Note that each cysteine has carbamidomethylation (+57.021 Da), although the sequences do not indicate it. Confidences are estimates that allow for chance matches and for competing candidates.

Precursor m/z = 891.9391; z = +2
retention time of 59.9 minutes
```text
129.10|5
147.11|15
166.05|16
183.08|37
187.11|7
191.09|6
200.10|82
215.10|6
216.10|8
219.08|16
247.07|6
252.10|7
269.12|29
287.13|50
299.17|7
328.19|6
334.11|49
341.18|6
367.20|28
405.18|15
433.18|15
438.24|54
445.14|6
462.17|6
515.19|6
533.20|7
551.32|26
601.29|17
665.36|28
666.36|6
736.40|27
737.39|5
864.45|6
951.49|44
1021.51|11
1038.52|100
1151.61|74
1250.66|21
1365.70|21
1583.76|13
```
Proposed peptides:
- AQSMDVLSSQANLAGYK (prob. 0.99)
Modified residues: none | Monoisotopic mass: 1781.8618 Da | Matched intensity: 91% | Bond coverage: 14 of 16 | Precursor neutral mass: 1781.864 Da
Interpreted peaks: y1-H2O = 129.10, y1 = 147.11, b2-NH3 = 183.08, int(DV-CO) = 187.11, int(SM-CO) = 191.09, b2 = 200.10, int(DV) = 215.10, int(QS) = 216.10, int(SM) = 219.08, int(MD) = 247.07, b3-H2O = 269.12, b3 = 287.13, int(ANL) = 299.17, int(DVL) = 328.19, int(SMD) = 334.11, y3 = 367.20, int(SMDV) = 433.18, y4 = 438.24, int(QSMD) = 462.17, b5-H2O = 515.19, b5 = 533.20, y5 = 551.32, y6 = 665.36, y7 = 736.40, y8 = 864.45, y9 = 951.49, y10-NH3 = 1021.51, y10 = 1038.52, y11 = 1151.61, y12 = 1250.66, y13 = 1365.70, y15 = 1583.76

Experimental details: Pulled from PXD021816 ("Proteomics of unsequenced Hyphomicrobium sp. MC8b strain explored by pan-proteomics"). The sample material stems from Hyphomicrobium sp. MC8b. Sample conditions: strain: MC8b; material: cells; medium: mineral minimal medium; time: exponential phase; genome: PRJEB40967. Enzyme used for proteolysis: trypsin. These spectra were measured on Q Exactive HF.